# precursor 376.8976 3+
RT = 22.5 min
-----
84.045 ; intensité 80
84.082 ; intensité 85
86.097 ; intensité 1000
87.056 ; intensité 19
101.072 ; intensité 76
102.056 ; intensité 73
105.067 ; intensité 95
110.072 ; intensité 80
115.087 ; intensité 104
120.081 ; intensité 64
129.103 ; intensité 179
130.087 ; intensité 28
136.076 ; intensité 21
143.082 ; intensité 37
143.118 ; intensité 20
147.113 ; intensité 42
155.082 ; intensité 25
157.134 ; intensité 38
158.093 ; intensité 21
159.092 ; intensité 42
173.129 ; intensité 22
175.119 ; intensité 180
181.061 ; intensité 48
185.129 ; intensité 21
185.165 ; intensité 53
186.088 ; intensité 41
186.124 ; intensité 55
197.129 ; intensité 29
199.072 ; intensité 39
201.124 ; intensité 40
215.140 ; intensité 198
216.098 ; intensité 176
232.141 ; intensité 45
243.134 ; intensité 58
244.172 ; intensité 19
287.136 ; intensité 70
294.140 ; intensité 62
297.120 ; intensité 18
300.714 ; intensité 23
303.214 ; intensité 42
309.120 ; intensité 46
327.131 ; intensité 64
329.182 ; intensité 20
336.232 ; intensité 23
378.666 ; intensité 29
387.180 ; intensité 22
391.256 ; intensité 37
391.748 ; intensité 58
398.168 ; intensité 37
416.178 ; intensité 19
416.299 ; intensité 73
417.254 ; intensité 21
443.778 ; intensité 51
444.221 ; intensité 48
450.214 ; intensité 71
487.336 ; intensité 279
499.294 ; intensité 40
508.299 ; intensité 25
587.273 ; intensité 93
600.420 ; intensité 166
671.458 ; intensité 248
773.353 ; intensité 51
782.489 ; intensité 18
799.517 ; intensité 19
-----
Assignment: LESQAIALKR
Posterior probability: 0.99
Next best: none close
Formula: C49H89N15O15; Calculated monoisotopic mass: 1127.6663 Da; Share of listed intensity explained: 64%; Backbone bonds with an ion: 9 of 9; Stretches of unproven order: none
Matched peaks: 84.045 (E-H2O immonium); 84.082 (K-NH3 immonium); 86.097 (L/I immonium); 101.072 (Q immonium); 102.056 (E immonium); 157.134 (internal AI-CO); 158.093 (y1-NH3); 175.119 (y1); 185.129 (internal AI); 215.140 (a2); 216.098 (internal SQ); 243.134 (b2); 244.172 (y4++); 287.136 (internal SQA); 300.714 (y5++); 303.214 (y2); 336.232 (y6++); 391.748 (y7-NH3++); 416.178 (internal ESQA); 416.299 (y3); 443.778 (y8++); 487.336 (y4); 499.294 (y9-H2O++); 508.299 (y9++); 600.420 (y5); 671.458 (y6); 782.489 (y7-NH3); 799.517 (y7)

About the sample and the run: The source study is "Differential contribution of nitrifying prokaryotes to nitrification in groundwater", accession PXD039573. The sample: material: groundwater filter biomass (0.2 µm); setting: karstic carbonate rock aquifer groundwater; extract: phenol-chloroform protein extract, in-gel tryptic digest. Proteolytic enzyme: trypsin. Acquisition: HCD on Q Exactive HF.